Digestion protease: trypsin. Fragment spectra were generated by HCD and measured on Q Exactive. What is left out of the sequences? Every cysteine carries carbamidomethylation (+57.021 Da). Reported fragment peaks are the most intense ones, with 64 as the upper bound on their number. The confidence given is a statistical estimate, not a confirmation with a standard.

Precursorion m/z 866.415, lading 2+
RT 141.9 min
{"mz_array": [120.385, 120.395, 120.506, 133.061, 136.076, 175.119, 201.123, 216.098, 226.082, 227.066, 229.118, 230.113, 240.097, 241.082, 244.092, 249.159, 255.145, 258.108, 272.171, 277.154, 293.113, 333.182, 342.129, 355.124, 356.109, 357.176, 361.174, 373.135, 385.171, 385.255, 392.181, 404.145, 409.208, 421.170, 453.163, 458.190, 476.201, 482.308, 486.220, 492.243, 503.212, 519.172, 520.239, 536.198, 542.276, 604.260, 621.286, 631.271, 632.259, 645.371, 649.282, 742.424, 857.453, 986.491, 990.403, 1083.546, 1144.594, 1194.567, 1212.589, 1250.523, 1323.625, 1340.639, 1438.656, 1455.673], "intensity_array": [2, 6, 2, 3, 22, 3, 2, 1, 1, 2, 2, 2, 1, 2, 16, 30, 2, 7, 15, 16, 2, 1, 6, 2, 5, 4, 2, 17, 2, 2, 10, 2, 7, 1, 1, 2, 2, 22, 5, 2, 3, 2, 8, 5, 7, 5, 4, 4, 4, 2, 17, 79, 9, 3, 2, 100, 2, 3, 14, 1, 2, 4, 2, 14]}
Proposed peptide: YLDQEPEDPYPLPR, high
Mods: none
Monoisotopic mass: 1730.8152 Da
Share of listed intensity explained: 89%
Bond coverage: 12 of 13
Labelled peaks: 175.119 y1 +R | 272.171 y2 +P | 385.255 y3 +L | 482.308 y4 +P | 645.371 y5 +Y | 742.424 y6 +P | 857.453 y7 +D | 986.491 y8 +E | 1083.546 y9 +P | 542.276 y9 2+ | 1212.589 y10 +E | 1340.639 y11 +Q | 1455.673 y12 +D | 277.154 b2 +YL | 392.181 b3 +D | 520.239 b4 +Q | 649.282 b5 +E | 990.403 b8 +PED | 1250.523 b10 +PY | 255.145 y2-NH3 | 1194.567 y10-H2O | 1323.625 y11-NH3 | 1438.656 y12-NH3 | 503.212 b4-NH3 | 631.271 b5-H2O | 632.259 b5-NH3 | 249.159 a2 | 492.243 a4 | 621.286 a5 | 201.123 int LD-CO | 216.098 int DQ-CO | 229.118 int LD | 230.113 int QE-CO | 240.097 int QE-H2O | 244.092 int DQ | 258.108 int QE | 342.129 int PED | 355.124 int DQE-H2O | 357.176 int LDQ | 373.135 int DQE | 486.220 int LDQE | 136.076 imm(Y)